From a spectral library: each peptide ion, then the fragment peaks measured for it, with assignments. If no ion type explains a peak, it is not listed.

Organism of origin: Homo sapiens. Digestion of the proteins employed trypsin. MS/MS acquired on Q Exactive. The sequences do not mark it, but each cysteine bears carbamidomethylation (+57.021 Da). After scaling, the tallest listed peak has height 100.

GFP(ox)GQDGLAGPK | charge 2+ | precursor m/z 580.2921
101.071 | 35 (imm(Q))
120.081 | 100 (imm(F))
127.086 | 10 (internal-GP-CO)
129.066 | 4 (internal-AG)
129.102 | 20 (y1-H2O)
130.086 | 9 (y1-NH3)
143.081 | 52 (internal-P(ox)G-CO)
143.118 | 5 (internal-GL-CO)
147.113 | 17 (y1)
155.081 | 18 (internal-GP)
158.092 | 2 (internal-GQ-CO)
171.076 | 52 (internal-P(ox)G)
171.113 | 2 (internal-GL)
177.102 | 82 (a2)
186.087 | 6 (internal-GQ)
205.097 | 7 (b2)
226.118 | 2 (internal-AGP)
226.155 | 9 (y2-H2O)
244.165 | 33 (y2)
283.176 | 5 (y3-H2O)
286.139 | 4 (internal-DGL)
299.135 | 31 (internal-P(ox)GQ)
301.187 | 53 (y3)
357.176 | 2 (internal-DGLA)
372.224 | 33 (y4)
384.205 | 11 (y8-H2O++)
414.161 | 9 (internal-P(ox)GQD)
414.197 | 2 (internal-QDGL)
469.733 | 8 (y10-NH3++)
478.246 | 36 (y10++)
485.307 | 5 (y5)
542.330 | 45 (y6)
657.356 | 63 (y7)
767.403 | 6 (y8-H2O)
768.389 | 15 (y8-NH3)
785.416 | 14 (y8)
825.410 | 9 (y9-NH3)
842.435 | 51 (y9)
937.470 | 2 (y10-H2O)
955.483 | 17 (y10)
Est. probability: 90%

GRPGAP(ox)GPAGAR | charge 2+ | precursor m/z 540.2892
112.087 | 10 (imm(R-NH3))
127.087 | 18 (internal-PG-CO)
129.066 | 3 (internal-GA)
155.081 | 36 (internal-PG)
157.108 | 3 (y1-H2O)
158.092 | 15 (y1-NH3)
171.076 | 5 (internal-P(ox)G)
175.119 | 37 (y1)
197.103 | 100 (b2-NH3)
214.130 | 50 (b2)
226.118 | 23 (internal-PGA)
229.129 | 4 (y2-NH3)
242.113 | 4 (internal-GAP(ox))
286.151 | 7 (y3-NH3)
303.177 | 4 (y3)
321.172 | 10 (y7++)
339.165 | 5 (internal-PGAP(ox))
353.685 | 7 (b8++)
389.203 | 4 (b9++)
396.187 | 4 (internal-PGAP(ox)G)
411.248 | 5 (a5)
417.715 | 4 (b10++)
422.215 | 6 (b5-NH3)
433.727 | 17 (y10++)
439.241 | 10 (b5)
467.225 | 4 (internal-P(ox)GPAGA)
471.267 | 4 (y5)
503.263 | 5 (y11-NH3++)
511.779 | 3 (y11++)
528.287 | 5 (y6)
531.285 | 5 (prec-H2O++)
609.310 | 15 (b7)
624.310 | 11 (y7-NH3)
641.336 | 48 (y7)
712.374 | 7 (y8)
749.405 | 8 (a9)
769.395 | 16 (y9)
777.400 | 6 (b9)
806.423 | 5 (a10)
834.421 | 7 (b10)
849.421 | 4 (y10-NH3)
866.447 | 81 (y10)
877.462 | 14 (a11)
905.452 | 5 (b11)
Est. probability: 90%

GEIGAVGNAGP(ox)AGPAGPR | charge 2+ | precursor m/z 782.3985
102.055 | 4 (imm(E))
127.087 | 5 (internal-GP-CO)
129.066 | 4 (internal-GA)
143.118 | 5 (internal-IG-CO)
155.081 | 5 (internal-GP)
159.076 | 7 (a2)
171.076 | 4 (internal-GP(ox))
171.113 | 15 (internal-IG)
175.119 | 4 (y1)
185.092 | 4 (internal-P(ox)A)
186.087 | 6 (internal-NA)
187.071 | 28 (b2)
228.134 | 8 (internal-GAV)
242.149 | 16 (internal-IGA)
255.145 | 5 (y2-NH3)
272.172 | 5 (y2)
282.144 | 5 (b3-H2O)
285.155 | 5 (internal-GAVG)
300.155 | 8 (b3)
312.166 | 4 (y3-NH3)
329.195 | 7 (y3)
357.176 | 7 (b4)
400.218 | 11 (a5)
410.203 | 8 (b5-H2O)
428.214 | 12 (b5)
497.283 | 9 (y5)
537.278 | 5 (y6-NH3)
554.303 | 14 (y6)
625.343 | 4 (y7)
738.388 | 32 (y8)
778.382 | 5 (y9-NH3)
795.409 | 66 (y9)
866.446 | 30 (y10)
980.489 | 21 (y11)
1020.484 | 10 (y12-NH3)
1037.511 | 100 (y12)
1136.579 | 32 (y13)
1207.618 | 5 (y14)
1264.639 | 17 (y15)
Est. probability: 90%